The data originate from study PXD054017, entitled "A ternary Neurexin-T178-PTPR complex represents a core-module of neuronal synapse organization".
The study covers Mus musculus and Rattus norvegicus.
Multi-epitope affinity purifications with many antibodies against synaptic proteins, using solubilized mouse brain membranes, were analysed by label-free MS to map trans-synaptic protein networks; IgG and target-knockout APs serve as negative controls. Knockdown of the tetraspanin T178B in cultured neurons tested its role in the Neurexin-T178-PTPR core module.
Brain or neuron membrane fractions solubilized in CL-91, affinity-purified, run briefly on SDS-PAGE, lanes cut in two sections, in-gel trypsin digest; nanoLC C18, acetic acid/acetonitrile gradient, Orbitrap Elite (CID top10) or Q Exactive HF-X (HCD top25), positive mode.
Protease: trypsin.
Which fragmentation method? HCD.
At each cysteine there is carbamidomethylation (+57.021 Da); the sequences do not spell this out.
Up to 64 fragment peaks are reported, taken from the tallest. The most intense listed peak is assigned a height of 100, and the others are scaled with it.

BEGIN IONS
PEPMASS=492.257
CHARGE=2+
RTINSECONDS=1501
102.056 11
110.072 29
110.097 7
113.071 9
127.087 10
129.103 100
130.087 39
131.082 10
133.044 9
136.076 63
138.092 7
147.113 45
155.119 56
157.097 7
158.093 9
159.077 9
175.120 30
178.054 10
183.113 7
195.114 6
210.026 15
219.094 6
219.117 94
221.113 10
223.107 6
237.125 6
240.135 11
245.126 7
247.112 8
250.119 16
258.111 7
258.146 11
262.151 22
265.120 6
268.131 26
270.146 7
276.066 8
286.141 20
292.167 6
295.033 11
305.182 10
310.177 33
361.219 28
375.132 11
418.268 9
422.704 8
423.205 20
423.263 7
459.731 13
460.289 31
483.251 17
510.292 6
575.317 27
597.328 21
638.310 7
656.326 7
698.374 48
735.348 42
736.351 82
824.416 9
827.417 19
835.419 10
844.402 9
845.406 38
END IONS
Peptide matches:
1) (fo)-KETSSLYK [85%]
Chemical formula: C43H70N10O16
Backbone bonds with an ion: 7 of 7
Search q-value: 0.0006
Measured neutral mass: 982.499 Da
Stretches of unproven order: none
Fragment annotation:
129.103 → a1
136.076 → immonium Y
698.374 → y6
147.113 → y1
130.087 → y1-NH3
310.177 → y2
268.131 → b2-H2O
597.328 → y5
286.141 → b2
827.417 → y7
483.251 → p-H2O++
258.146 → a2
102.056 → immonium E
656.326 → b6-H2O
423.263 → y3
157.097 → b1
292.167 → y2-H2O
510.292 → y4